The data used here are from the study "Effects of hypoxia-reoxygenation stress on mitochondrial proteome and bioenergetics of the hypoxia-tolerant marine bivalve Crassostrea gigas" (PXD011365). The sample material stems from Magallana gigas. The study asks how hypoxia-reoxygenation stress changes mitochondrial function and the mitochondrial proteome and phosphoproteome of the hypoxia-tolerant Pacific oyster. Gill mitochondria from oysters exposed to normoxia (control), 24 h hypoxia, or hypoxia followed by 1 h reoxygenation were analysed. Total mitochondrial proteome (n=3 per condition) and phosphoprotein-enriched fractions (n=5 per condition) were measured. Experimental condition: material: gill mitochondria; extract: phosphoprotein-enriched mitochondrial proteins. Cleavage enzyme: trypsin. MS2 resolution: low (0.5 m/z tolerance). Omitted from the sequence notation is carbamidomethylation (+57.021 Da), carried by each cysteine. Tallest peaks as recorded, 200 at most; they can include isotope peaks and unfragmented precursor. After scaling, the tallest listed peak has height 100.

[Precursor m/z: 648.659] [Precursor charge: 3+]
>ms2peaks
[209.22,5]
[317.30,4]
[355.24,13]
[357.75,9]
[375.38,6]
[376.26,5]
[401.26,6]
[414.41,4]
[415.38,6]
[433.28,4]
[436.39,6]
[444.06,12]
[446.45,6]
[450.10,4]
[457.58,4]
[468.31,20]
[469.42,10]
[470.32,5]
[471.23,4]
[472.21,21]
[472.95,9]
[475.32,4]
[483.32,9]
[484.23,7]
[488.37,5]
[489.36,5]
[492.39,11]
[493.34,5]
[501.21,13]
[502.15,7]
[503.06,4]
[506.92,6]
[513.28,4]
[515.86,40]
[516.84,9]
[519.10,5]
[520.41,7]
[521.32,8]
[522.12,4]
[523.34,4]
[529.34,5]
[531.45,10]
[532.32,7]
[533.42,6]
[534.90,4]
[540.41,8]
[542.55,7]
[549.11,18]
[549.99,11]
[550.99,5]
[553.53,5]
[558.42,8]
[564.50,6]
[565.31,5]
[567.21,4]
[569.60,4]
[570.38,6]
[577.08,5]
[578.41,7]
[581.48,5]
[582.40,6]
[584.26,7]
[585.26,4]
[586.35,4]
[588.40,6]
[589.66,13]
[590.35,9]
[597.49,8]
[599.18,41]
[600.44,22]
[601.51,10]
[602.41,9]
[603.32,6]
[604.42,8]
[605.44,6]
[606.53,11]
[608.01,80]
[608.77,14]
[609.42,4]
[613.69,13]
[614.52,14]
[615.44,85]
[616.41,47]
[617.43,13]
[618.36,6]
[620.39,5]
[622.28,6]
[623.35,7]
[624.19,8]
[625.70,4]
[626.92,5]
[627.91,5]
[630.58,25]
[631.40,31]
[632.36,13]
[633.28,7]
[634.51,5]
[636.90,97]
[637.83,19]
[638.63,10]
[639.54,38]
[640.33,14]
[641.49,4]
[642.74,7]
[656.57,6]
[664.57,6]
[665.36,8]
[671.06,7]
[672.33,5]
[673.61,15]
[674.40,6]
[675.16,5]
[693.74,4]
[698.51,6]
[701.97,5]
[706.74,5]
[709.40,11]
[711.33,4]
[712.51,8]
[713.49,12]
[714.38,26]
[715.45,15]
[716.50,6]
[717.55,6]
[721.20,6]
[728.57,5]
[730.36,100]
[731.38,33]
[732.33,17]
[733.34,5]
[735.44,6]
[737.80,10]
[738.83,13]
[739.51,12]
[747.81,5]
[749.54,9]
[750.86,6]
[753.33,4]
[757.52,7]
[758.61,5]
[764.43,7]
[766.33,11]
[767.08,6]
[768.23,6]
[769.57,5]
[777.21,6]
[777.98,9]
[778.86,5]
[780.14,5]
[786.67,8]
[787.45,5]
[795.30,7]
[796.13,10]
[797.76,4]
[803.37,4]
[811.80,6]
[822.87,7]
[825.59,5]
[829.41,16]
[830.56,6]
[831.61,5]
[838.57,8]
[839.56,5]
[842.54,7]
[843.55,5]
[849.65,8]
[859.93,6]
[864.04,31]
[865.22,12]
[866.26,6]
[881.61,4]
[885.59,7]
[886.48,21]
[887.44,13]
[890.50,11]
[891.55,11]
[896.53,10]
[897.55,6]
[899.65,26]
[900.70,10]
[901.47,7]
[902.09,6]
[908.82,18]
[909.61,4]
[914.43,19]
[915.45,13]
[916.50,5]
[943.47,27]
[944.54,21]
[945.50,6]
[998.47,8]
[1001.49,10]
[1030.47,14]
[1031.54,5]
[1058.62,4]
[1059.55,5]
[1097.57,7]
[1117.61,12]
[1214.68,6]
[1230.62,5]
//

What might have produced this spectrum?
KGNLGEMPSSGGDVFIHAK
Match confidence: very high, 99%

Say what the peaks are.
355.24,y(3)
468.31,y(4)
615.44,y(5)
714.38,y(6)
357.75,y(6)^2+
829.41,y(7)
886.48,y(8)
943.47,y(9)
472.21,y(9)^2+
1030.47,y(10)
515.86,y(10)^2+
1117.61,y(11)
1214.68,y(12)
608.01,y(12)^2+
673.61,y(13)^2+
737.80,y(14)^2+
766.33,y(15)^2+
599.18,b(6)
730.36,b(7)
914.43,b(9)
1001.49,b(10)
501.21,b(10)^2+
558.42,b(12)^2+
1230.62,b(13)
738.83,b(15)^2+
864.04,b(17)^2+
492.39,b(10)-H2O^2+ or y(14)^3+
899.65,b(18)^2+ or y(18)-H2O^2+
715.45,y(6) isotope
731.38,b(7) isotope
830.56,y(7) isotope
887.44,y(8) isotope
915.45,b(9) isotope
944.54,y(9) isotope
1031.54,y(10) isotope

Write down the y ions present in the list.
y3, y4, y5, y6, y7, y8, y9, y10, y11, y12, y13, y14 and y15.